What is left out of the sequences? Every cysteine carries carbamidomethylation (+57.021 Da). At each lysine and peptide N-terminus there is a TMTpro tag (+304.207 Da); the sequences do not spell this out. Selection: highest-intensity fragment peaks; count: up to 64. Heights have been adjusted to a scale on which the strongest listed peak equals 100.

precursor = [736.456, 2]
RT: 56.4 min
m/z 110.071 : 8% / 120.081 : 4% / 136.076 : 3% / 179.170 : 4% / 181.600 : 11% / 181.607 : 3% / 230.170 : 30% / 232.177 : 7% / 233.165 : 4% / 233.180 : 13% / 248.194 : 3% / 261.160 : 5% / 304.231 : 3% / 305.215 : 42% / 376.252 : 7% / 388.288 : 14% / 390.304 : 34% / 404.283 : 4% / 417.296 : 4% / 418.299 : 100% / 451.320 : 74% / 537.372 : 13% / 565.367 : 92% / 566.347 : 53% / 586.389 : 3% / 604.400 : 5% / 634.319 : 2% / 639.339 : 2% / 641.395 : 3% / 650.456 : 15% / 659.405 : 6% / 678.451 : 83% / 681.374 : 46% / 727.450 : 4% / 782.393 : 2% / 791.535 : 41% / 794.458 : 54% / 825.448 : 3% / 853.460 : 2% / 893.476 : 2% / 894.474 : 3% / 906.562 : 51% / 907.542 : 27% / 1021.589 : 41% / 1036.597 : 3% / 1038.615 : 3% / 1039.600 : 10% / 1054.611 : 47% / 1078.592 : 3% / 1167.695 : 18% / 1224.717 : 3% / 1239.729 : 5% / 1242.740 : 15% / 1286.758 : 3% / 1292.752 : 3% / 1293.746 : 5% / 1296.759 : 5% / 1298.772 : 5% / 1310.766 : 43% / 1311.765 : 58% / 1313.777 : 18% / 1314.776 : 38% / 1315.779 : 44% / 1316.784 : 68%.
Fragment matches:
120.081 immonium F
233.165 int(FI-CO)
261.160 int(FI)
305.215 tag ion
390.304 a1
418.299 b1
451.320 y1
537.372 a2
565.367 b2
566.347 y2
650.456 a3
678.451 b3
681.374 y3
727.450 p-H2O^2
791.535 b4
794.458 y4
906.562 b5
907.542 y5
1021.589 b6
1036.597 y6-H2O
1054.611 y6
Peptide matches:
  LFIIDDK: 0.98
PTMs: only the fixed ones
Chemical formula: C57[13C]14H116N10[15N]4O18
Calculated monoisotopic mass: 1470.8943 Da
Share of listed intensity explained: 63%
Bond coverage: 6 of 6
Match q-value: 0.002
Measured neutral mass: 1470.897 Da
Peptide ends: one end was not made by the enzyme

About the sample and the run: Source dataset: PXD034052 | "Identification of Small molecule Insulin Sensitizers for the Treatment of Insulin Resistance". The sample derives from Mus musculus. Recorded for this sample: multiplex: pooled TMTpro-16plex channels of mixed experimental conditions. The protease here was trypsin. The instrument was Orbitrap Eclipse, and the fragmentation method was HCD.